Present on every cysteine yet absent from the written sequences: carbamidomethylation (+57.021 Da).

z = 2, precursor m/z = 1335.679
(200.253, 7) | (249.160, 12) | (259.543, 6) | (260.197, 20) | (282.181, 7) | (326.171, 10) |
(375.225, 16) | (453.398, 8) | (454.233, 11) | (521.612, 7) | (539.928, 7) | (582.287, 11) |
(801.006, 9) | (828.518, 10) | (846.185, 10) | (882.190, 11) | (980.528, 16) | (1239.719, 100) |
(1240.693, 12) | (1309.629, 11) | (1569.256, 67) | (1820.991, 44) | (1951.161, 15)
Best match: YLGENGTDPIDQQPLAVEELIDIK (0.60)
Neutral mass: 2669.343 Da
Fragment assignments:
- 1239.719: y11
- 1820.991: y16
- 260.197: y2
- 375.225: y3
- 249.160: a2
- 582.287: PIDQQ internal
- 454.233: PIDQ internal
- 326.171: DPI internal
- 282.181: PLA internal

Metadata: Organism: Schistosoma mansoni. The sample: material: esophageal fragment; time: adult, 45 days after mouse infection. Digestion: trypsin.